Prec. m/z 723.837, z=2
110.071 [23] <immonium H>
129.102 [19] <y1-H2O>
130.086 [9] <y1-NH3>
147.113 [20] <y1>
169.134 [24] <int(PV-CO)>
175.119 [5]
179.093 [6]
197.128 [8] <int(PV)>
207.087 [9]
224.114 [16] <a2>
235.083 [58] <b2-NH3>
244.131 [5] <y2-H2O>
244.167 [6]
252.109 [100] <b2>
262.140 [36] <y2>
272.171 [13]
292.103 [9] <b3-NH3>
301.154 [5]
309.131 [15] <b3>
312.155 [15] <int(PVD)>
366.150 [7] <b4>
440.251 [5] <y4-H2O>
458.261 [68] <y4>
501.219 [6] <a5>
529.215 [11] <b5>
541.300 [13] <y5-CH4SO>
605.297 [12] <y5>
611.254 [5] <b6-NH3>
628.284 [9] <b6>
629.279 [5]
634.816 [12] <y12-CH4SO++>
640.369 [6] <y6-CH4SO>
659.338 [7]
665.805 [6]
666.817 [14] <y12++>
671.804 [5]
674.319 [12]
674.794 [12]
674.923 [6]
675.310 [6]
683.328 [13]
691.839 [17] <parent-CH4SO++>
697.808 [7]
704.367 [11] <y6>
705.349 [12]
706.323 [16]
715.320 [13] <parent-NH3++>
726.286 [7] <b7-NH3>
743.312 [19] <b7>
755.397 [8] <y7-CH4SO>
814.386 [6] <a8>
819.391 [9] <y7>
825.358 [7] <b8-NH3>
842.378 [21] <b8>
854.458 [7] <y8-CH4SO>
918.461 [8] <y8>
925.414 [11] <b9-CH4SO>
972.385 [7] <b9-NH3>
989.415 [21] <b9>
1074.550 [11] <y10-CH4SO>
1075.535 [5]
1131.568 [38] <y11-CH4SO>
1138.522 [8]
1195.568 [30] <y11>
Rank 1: NHGGYVDVM(+15.99)PVDK (confidence 99%)
Mods: oxidation on M9
Chemical formula: C62H95N17O21S
Explained intensity: 83%
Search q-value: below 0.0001
From protein: Cysteine-rich secretory protein LCCL domain-containing 1 (CRISPLD1, Q9H336)
Protein positions: 456-468
Taxon: Homo sapiens

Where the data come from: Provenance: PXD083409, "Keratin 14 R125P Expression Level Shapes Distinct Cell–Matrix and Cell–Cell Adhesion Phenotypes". Organism of origin: Homo sapiens. Cells grown 72 h, crosslinked with DTBP, lysed in RIPA, cell bodies washed off, adhesion complexes scraped, acetone-precipitated, in-gel trypsin digested; nanoLC-MS/MS (UltiMate 3000, Q Exactive HF, 60 min gradient), Mascot/Scaffold spectral counting. Experimental condition: material: integrin adhesion complexes from keratinocytes; time: 72 h culture; extract: DTBP-crosslinked integrin adhesion complex isolation, in-gel trypsin digestion. Peptides were generated by digestion with trypsin. Instrument: Q Exactive HF.